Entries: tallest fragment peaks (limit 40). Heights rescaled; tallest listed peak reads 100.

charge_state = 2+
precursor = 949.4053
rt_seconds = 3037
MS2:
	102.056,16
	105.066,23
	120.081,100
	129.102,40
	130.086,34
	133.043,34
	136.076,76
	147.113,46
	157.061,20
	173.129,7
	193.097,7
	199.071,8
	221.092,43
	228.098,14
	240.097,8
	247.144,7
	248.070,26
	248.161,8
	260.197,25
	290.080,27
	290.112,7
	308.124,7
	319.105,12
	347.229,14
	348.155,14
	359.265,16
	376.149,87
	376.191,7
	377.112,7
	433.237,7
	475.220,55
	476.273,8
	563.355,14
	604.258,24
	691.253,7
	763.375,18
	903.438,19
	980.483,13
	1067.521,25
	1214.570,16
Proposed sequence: YGSSC[Carbamidomethyl]EFSC[Carbamidomethyl]EQGFVLK
Confidence: 99%
Competing matches: none
Calculated mass: 1896.8022 Da
Intensity explained: 60%
Protein: E-selectin (SELE, P16581)
Protein's organism: Homo sapiens
Annotated peaks:
m/z 147.11: y1
m/z 260.20: y2
m/z 359.27: y3
m/z 563.36: y5
m/z 980.48: y8
m/z 1067.52: y9
m/z 221.09: b2
m/z 308.12: b3
m/z 129.10: y1-H2O
m/z 130.09: y1-NH3
m/z 290.11: b3-H2O
m/z 193.10: a2
m/z 247.14: int(FV)
m/z 248.07: int(SC[Carbamidomethyl])
m/z 290.08: int(C[Carbamidomethyl]E)
m/z 377.11: int(SC[Carbamidomethyl]E)
m/z 102.06: imm E
m/z 120.08: imm F
m/z 133.04: imm C(cam)
m/z 136.08: imm Y

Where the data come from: Source organism: Homo sapiens. Digestion was done with trypsin. Fragmentation method: HCD.